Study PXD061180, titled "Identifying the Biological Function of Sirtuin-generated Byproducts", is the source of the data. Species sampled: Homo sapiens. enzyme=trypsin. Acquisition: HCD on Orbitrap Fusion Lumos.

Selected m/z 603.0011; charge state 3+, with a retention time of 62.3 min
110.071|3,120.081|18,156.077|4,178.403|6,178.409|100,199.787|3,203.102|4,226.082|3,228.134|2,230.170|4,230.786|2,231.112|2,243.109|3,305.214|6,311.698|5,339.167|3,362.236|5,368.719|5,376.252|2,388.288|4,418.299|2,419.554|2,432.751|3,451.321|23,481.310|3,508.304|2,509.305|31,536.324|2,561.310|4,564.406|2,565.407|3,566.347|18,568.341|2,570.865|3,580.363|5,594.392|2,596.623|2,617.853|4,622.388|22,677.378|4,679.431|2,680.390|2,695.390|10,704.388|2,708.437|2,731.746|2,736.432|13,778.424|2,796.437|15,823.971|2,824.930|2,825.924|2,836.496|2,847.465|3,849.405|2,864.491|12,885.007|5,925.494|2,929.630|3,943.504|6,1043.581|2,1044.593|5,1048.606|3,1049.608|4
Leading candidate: (tmtpro)-GFLNQFTEDK(tmtpro) [99%]
Calculated mass: 1805.9809 Da
Share of listed intensity explained: 48%
Cleavages seen: 9 of 9
Protein: Focal adhesion kinase 1 (PTK2, Q05397)
Protein positions: 132-141
Taxon: Homo sapiens
Marked peaks: 451.321 (y1), 566.347 (y2), 695.390 (y3), 796.437 (y4), 943.504 (y5), 362.236 (b1), 509.305 (b2), 622.388 (b3), 736.432 (b4), 864.491 (b5), 677.378 (y3-H2O), 778.424 (y4-H2O), 925.494 (y5-H2O), 847.465 (b5-NH3), 481.310 (a2), 594.392 (a3), 708.437 (a4), 836.496 (a5), 228.134 (LN internal), 243.109 (NQ internal), 120.081 (F immonium), 305.214 (cleaved tag)